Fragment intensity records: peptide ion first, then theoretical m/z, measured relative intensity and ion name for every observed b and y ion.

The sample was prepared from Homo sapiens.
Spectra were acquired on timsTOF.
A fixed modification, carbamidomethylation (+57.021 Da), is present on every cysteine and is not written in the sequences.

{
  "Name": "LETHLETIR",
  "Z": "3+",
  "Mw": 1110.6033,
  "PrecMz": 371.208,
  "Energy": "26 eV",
  "m_z": [243.134, 288.203, 362.187, 384.722, 389.251, 435.246, 481.241, 499.767, 518.293, 631.377, 768.436],
  "rel": [550, 651, 604, 785, 517, 618, 591, 698, 645, 1000, 329],
  "ann": ["b2", "y2", "b6++", "y6++", "y3", "y7++", "b4", "y8++", "y4", "y5", "y6"]
}

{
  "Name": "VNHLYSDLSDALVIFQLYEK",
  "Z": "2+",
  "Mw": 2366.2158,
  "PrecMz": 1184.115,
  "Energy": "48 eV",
  "m_z": [276.155, 351.178, 439.219, 464.262, 552.303, 627.325, 680.361, 714.357, 827.430, 829.384, 940.514, 942.468, 1029.500, 1039.582, 1144.527, 1152.666, 1215.564, 1328.648, 1338.730, 1425.762, 1427.717, 1540.801],
  "rel": [550, 323, 235, 1000, 275, 542, 339, 247, 446, 263, 474, 275, 131, 139, 131, 215, 335, 239, 223, 108, 191, 211],
  "ann": ["y2", "b3", "y3", "b4", "y4", "b5", "y5", "b6", "y6", "b7", "y7", "b8", "b9", "y8", "b10", "y9", "b11", "b12", "y11", "y12", "b13", "b14"]
}

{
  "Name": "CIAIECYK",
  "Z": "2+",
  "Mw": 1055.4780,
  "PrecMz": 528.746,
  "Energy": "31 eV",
  "m_z": [274.122, 310.176, 345.159, 458.243, 470.207, 599.249, 712.333, 747.316, 783.371, 896.455],
  "rel": [571, 353, 446, 375, 337, 440, 337, 364, 1000, 141],
  "ann": ["b2", "y2", "b3", "b4", "y3", "y4", "y5", "b6", "y6", "y7"]
}

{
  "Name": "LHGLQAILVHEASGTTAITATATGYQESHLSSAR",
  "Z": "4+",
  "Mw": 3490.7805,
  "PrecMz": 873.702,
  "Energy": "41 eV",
  "m_z": [251.150, 308.172, 333.188, 379.201, 420.220, 421.256, 423.763, 443.723, 533.304, 541.827, 549.314, 606.348, 617.794, 620.352, 641.867, 668.318, 670.363, 685.383, 703.837, 713.894, 733.436, 754.360, 757.395, 764.418, 789.879, 814.941, 840.403, 846.520, 850.460, 886.438, 896.945, 907.002, 932.463, 945.588, 957.526, 1014.496, 1033.511, 1043.568, 1062.022, 1105.538, 1141.056, 1177.560, 1234.581, 1274.107, 1282.727, 1335.629, 1472.244, 1507.714, 1679.798],
  "rel": [330, 315, 384, 238, 553, 442, 641, 320, 291, 233, 180, 408, 369, 291, 451, 578, 267, 743, 529, 437, 485, 466, 325, 281, 291, 325, 908, 1000, 354, 291, 417, 228, 189, 490, 248, 350, 510, 665, 189, 524, 529, 180, 296, 480, 184, 170, 233, 277, 248],
  "ann": ["b2", "b3", "y3", "y7++", "y4", "b4", "b8++", "y8++", "y5", "b10++", "b5", "b11++", "y11++", "b6", "b12++", "y12++", "y6", "b13++", "y13++", "b14++", "b7", "y14++", "y7", "b15++", "y15++", "b16++", "y16++", "b8", "b17++", "y8", "y17++", "b18++", "y18++", "b9", "b19++", "y9", "y20++", "b21++", "y21++", "y22++", "y23++", "y10", "y11", "y25++", "b12", "y12", "y29++", "y14", "y16"]
}

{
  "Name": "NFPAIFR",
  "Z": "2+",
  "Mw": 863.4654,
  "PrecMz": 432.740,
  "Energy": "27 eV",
  "m_z": [262.119, 322.187, 435.271, 506.309, 603.361, 750.430],
  "rel": [295, 209, 218, 481, 1000, 149],
  "ann": ["b2", "y2", "y3", "y4", "y5", "y6"]
}

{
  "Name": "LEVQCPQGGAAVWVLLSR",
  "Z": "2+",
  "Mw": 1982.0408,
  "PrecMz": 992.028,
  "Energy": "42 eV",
  "m_z": [243.134, 262.151, 342.202, 375.235, 470.261, 488.319, 587.388, 630.292, 727.344, 773.467, 855.403, 872.535, 912.424, 943.572, 969.446, 1014.609, 1040.483, 1128.652, 1210.589, 1353.764, 1513.794],
  "rel": [473, 427, 473, 725, 519, 580, 618, 1000, 924, 847, 443, 420, 519, 282, 382, 176, 840, 305, 267, 313, 267],
  "ann": ["b2", "y2", "b3", "y3", "b4", "y4", "y5", "b5", "b6", "y6", "b7", "y7", "b8", "y8", "b9", "y9", "b10", "y11", "b12", "y13", "y14"]
}

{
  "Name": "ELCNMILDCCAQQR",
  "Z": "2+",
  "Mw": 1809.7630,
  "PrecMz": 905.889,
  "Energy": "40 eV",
  "m_z": [243.134, 303.178, 403.165, 431.236, 502.273, 517.208, 648.248, 662.304, 761.332, 822.335, 874.416, 937.361, 989.443, 1050.446, 1163.530, 1294.570, 1408.613],
  "rel": [827, 878, 705, 425, 690, 540, 576, 741, 482, 655, 439, 511, 374, 1000, 360, 396, 266],
  "ann": ["b2", "y2", "b3", "y3", "y4", "b4", "b5", "y5", "b6", "y6", "b7", "y7", "b8", "y8", "y9", "y10", "y11"]
}

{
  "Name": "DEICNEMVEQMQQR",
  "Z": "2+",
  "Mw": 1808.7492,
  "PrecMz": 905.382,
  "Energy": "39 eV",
  "m_z": [303.178, 518.192, 562.277, 690.335, 761.277, 819.378, 918.446, 1049.487, 1120.429, 1452.603],
  "rel": [750, 1000, 606, 279, 461, 519, 625, 721, 442, 635],
  "ann": ["y2", "b4", "y4", "y5", "b6", "y6", "y7", "y8", "b9", "y11"]
}

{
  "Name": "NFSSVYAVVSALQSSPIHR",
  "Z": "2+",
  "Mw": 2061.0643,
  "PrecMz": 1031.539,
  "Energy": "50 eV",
  "m_z": [262.119, 312.178, 522.315, 535.251, 609.347, 696.379, 698.314, 769.352, 824.437, 868.420, 937.521, 1008.559, 1095.591, 1194.659, 1293.727, 1364.765, 1527.828],
  "rel": [505, 280, 264, 132, 352, 445, 341, 231, 423, 1000, 253, 247, 319, 483, 335, 368, 445],
  "ann": ["b2", "y2", "y4", "b5", "y5", "y6", "b6", "b7", "y7", "b8", "y8", "y9", "y10", "y11", "y12", "y13", "y14"]
}

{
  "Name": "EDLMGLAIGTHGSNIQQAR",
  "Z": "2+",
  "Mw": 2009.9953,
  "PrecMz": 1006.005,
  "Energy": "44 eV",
  "m_z": [843.428, 1010.513, 1111.560, 1168.582, 1195.578, 1522.808],
  "rel": [466, 965, 535, 655, 741, 1000],
  "ann": ["b8", "y9", "y10", "y11", "b12", "y15"]
}

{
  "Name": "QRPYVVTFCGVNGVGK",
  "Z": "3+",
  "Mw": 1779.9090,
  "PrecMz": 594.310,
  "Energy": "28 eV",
  "m_z": [204.134, 422.737, 469.232, 474.267, 545.283, 630.357, 644.352, 739.864, 743.420, 790.388, 844.468, 937.456, 991.536, 1038.504],
  "rel": [777, 669, 626, 482, 403, 360, 633, 1000, 475, 532, 511, 360, 475, 425],
  "ann": ["y2", "b7++", "y9++", "y5", "b4", "y7", "b5", "b13++", "b6", "y8", "b7", "y9", "b8", "y10"]
}